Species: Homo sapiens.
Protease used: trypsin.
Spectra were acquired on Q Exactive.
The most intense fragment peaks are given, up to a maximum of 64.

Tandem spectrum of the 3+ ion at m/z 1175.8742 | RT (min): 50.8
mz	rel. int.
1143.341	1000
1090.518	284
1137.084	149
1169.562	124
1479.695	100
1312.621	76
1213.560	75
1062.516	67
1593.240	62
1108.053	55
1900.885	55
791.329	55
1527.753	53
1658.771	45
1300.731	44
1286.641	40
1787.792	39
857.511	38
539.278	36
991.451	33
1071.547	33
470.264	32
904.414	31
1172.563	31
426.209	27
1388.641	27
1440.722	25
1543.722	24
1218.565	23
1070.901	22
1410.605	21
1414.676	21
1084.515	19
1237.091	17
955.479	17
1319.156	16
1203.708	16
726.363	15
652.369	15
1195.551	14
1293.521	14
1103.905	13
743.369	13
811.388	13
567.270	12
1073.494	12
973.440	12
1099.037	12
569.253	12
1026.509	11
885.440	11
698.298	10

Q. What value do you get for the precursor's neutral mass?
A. 3524.601 Da, where the mass equals 3 times (m/z − 1.00728).

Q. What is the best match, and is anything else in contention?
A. REDFQDISVPVQEDELSKVEESSEIS[Phospho]PEPK (confidence 98%)

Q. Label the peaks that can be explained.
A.
470.264 y4
1410.605 y12
1218.565 y21 2+
791.329 b6
904.414 b7
991.451 b8
1090.518 b9
1286.641 b11
1414.676 b12
1543.722 b13
1658.771 b14
1787.792 b15
1900.885 b16
1108.053 b19 2+
1172.563 b20 2+
1237.091 b21 2+
1388.641 b24 2+
539.278 y5-H3PO4
652.369 y6-H3PO4
955.479 y9-H3PO4
1084.515 y10-H3PO4
1213.560 y11-H3PO4
1293.521 y11-H2O
1312.621 y12-H3PO4
1440.722 y13-H3PO4
1527.753 y14-H3PO4
885.440 y16-H3PO4 2+
1319.156 y24-H3PO4 2+
973.440 b8-H2O
1073.494 b9-NH3
1169.562 b10-H2O
1099.037 b19-H2O 2+
1479.695 b26-H3PO4 2+
1062.516 a9
569.253 PVQED internal
698.298 PVQEDE internal

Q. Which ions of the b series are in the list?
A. b6, b7, b8, b9, b11, b12, b13, b14, b15, b16, b19, b20, b21 and b24.

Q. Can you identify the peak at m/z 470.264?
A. The ion at m/z 470.264 is y4, corresponding to the last 4 residues (PEPK), charge 1+.

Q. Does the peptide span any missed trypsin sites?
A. Missed after R1 and K18; count 2.